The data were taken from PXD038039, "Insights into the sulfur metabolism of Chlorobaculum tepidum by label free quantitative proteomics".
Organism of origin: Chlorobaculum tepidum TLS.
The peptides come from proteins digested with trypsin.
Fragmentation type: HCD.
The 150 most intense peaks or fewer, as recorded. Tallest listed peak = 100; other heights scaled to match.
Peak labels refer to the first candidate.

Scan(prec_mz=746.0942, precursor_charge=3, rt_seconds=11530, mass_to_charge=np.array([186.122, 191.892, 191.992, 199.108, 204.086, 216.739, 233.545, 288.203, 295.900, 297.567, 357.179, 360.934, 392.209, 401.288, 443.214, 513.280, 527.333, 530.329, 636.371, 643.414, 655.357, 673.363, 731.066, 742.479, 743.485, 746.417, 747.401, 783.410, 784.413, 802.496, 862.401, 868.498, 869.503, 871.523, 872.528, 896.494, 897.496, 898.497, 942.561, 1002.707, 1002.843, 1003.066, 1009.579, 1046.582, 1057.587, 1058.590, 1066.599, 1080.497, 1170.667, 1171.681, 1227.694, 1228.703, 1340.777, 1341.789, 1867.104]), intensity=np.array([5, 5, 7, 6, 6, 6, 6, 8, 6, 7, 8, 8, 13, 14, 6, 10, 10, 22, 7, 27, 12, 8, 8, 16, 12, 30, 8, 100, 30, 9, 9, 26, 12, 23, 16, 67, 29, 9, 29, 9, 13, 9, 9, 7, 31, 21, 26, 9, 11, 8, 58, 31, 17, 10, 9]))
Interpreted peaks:
ion	m/z
y(2)	288.203
QLD internal	357.179
b(8) 2+	392.209
y(3)	401.288
b(4)	513.280
y(4)	530.329
y(5)	643.414
b(6)	655.357
y(6)	742.479
y(6) isotope	743.485
b(8)	783.410
b(8) isotope	784.413
a(9)	868.498
a(9) isotope	869.503
y(7)	871.523
y(7) isotope	872.528
b(9)	896.494
b(9) isotope	897.496
b(9) 2nd isotope	898.497
y(8)	942.561
b(10)	1009.579
y(9)	1057.587
y(9) isotope	1058.590
b(11)	1066.599
y(10)	1170.667
y(10) isotope	1171.681
y(11)	1227.694
y(11) isotope	1228.703
y(12)	1340.777
y(12) isotope	1341.789
Proposed sequence: RQLDAAAGIIGLDAEVLELLR [firm]
Monoisotopic mass: 2235.2587 Da
Share of listed intensity explained: 77%
Cleavages seen: 14 of 20
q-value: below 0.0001
Source protein: Glutamate dehydrogenase (gdhA, Q8KAX7)
Location: 15-35
Taxon: Chlorobaculum tepidum
Neutral mass: 2235.261 Da
Order taken from the database: R1-D4, A7-G8, L20-R21